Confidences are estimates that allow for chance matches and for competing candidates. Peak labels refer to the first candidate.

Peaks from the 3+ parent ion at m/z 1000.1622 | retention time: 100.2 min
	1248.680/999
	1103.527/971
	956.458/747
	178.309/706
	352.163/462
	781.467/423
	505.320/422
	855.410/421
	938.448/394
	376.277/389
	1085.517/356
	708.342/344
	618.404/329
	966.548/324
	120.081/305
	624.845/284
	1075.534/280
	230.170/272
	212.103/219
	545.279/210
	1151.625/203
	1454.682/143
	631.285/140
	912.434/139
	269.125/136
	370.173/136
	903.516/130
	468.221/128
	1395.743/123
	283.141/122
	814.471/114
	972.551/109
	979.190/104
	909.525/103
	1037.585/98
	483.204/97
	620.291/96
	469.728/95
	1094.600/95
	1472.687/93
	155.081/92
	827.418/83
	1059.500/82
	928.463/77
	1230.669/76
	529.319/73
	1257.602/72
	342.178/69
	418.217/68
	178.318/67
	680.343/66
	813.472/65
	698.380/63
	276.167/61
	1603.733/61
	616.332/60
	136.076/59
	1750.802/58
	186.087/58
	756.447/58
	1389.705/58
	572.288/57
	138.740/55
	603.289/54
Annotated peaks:
- Imm-F, 120.081
- Imm-Y, 136.076
- int PG, 155.081
- int GQ, 186.087
- int PGG, 212.103
- intact tag, 230.170
- int PGGG, 269.125
- int PGGA, 283.141
- int PGGGT, 370.173
- y1, 376.277
- int PGGAGQ, 468.221
- y2, 505.320
- b3, 545.279
- y10-NH3++, 616.332
- y3, 618.404
- y10++, 624.845
- a4, 680.343
- y11++, 698.380
- b4, 708.342
- y4, 781.467
- a5, 827.418
- b5, 855.410
- y5, 909.525
- a6, 928.463
- b6-H2O, 938.448
- b6, 956.458
- y6, 966.548
- y7, 1037.585
- a7, 1075.534
- b7-H2O, 1085.517
- y8, 1094.600
- b7, 1103.527
- y9, 1151.625
- y10-H2O, 1230.669
- y10, 1248.680
- b9, 1257.602
- y11, 1395.743
- b12-H2O, 1454.682
- b12, 1472.687
- b13, 1603.733
- b14, 1750.802
ID: [+229.1629]-EGEYFTFPGGGTMFPGGAGQYIEK[+229.1629]
Est. probability: 99%
Theoretical neutral mass: 2997.4624 Da | Precursor error: +0.8 ppm | Matched intensity: 77% | Bonds covered: 18 of 23 | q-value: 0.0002 | Order taken from the database: E1-E3, P8-G9, G10-T12

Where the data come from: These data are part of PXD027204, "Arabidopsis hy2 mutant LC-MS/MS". The biological material was derived from Arabidopsis thaliana. Experimental condition: strain: Col-4; material: seedlings; genotype: wild type; medium: half-strength Murashige and Skoog, 1% sucrose, agar; fraction: 5. The digest was prepared with trypsin. Precursors were fragmented using HCD; instrument: Orbitrap Fusion Lumos.